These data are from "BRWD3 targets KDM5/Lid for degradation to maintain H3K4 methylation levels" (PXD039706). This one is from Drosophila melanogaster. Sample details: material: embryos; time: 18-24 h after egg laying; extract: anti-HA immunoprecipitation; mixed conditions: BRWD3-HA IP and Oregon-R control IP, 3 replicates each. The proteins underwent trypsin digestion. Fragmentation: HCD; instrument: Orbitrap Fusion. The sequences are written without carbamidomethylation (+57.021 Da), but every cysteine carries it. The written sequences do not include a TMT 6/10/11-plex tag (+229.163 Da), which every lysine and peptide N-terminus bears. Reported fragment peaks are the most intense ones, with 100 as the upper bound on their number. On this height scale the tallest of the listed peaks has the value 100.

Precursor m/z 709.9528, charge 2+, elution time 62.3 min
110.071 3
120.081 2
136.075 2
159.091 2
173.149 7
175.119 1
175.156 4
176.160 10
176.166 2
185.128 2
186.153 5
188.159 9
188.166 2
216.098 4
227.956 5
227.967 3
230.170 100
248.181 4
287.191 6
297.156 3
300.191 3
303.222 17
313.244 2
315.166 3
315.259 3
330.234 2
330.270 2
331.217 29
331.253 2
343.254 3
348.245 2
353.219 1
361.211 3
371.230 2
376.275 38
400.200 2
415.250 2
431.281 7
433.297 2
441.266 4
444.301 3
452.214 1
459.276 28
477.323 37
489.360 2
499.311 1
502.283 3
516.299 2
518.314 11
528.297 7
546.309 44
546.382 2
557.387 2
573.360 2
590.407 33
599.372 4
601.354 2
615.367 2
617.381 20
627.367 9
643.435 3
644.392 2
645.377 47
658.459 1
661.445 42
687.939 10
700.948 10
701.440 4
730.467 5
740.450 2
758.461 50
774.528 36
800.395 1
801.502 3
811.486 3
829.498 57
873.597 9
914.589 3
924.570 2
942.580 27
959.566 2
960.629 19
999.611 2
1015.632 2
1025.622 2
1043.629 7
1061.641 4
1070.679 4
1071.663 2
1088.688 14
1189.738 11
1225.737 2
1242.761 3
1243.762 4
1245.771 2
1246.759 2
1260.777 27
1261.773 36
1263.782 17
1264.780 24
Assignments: int LA = 185.128 | int QS = 216.098 | whole tag = 230.170 | int QSV-H2O = 297.156 | int SVL = 300.191 | a1 = 303.222 | int QSV = 315.166 | b1 = 331.217 | int SVLA = 371.230 | y1 = 376.275 | a2 = 431.281 | b2-H2O = 441.266 | b2 = 459.276 | y2 = 477.323 | a3 = 518.314 | b3-H2O = 528.297 | b3 = 546.309 | y3 = 590.407 | a4 = 617.381 | b4-H2O = 627.367 | y4-H2O = 643.435 | b4 = 645.377 | y4 = 661.445 | precursor-H2O++ = 700.948 | precursor-NH3++ = 701.440 | a5 = 730.467 | b5-H2O = 740.450 | b5 = 758.461 | y5 = 774.528 | a6 = 801.502 | b6-H2O = 811.486 | b6 = 829.498 | y6 = 873.597 | a7 = 914.589 | b7-H2O = 924.570 | b7 = 942.580 | y7 = 960.629 | a8 = 1015.632 | b8-H2O = 1025.622 | b8 = 1043.629 | y8-H2O = 1070.679 | y8-NH3 = 1071.663 | y8 = 1088.688
Match: TQSVLALTK
Posterior probability: 99%
PTMs: only the fixed ones
Chemical formula: C58[13C]8H117N13[15N]2O18
Calculated mass: 1417.8910 Da
Organism: Drosophila melanogaster
Observed mass: 1417.891 Da
Residues whose order the peaks leave open: none